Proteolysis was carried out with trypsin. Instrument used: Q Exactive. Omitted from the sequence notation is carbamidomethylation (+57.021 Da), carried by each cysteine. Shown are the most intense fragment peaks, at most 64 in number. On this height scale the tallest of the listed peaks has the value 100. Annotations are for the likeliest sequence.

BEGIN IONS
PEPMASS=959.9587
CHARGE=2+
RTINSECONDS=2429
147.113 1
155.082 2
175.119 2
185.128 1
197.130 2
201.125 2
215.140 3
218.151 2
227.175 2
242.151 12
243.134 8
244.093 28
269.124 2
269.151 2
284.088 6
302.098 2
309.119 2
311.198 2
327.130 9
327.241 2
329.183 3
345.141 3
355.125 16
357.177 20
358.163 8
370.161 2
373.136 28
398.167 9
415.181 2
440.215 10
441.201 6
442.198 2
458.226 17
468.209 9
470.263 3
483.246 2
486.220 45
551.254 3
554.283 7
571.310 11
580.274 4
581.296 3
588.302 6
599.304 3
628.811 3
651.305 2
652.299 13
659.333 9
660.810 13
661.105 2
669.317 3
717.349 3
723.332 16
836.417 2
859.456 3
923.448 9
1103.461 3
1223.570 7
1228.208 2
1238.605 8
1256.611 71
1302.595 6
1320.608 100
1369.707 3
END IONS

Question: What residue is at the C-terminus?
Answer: Lysine, written K.

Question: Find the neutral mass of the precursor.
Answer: 1917.903 Da, calculated as (m/z − 1.00728) × 2.

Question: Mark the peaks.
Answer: 1320.608 = y13; 1256.611 = y13-CH4SO; 486.220 = b5; 244.093 = internal NE; 373.136 = internal EDGA; 357.177 = internal DGAI; 458.226 = a5; 723.332 = y7; 652.299 = y6; 660.810 = y13(2+); 242.151 = internal GAI; 571.310 = a6; 468.209 = b5-H2O; 923.448 = y9; 398.167 = internal PGNE; 659.333 = y7-CH4SO; 358.163 = b3; 243.134 = b2; 1223.570 = y12; 284.088 = internal EDG-H2O; 588.302 = y6-CH4SO; 1302.595 = y13-H2O; 329.183 = y3-H2O; 628.811 = y13-CH4SO(2+); 1369.707 = y14-CH4SO; 599.304 = b6; 551.254 = y5; 215.140 = a2; 859.456 = y9-CH4SO; 581.296 = b6-H2O; 717.349 = y14(2+); 836.417 = y8; 415.181 = b4; 302.098 = internal EDG; 201.125 = y2-NH3; 269.124 = internal PGN; 218.151 = y2; 155.082 = internal PG; 147.113 = y1; 185.128 = internal AI

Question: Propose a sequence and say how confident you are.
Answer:
* IEDGAIPGNESIATGM(ox)EAK (99%)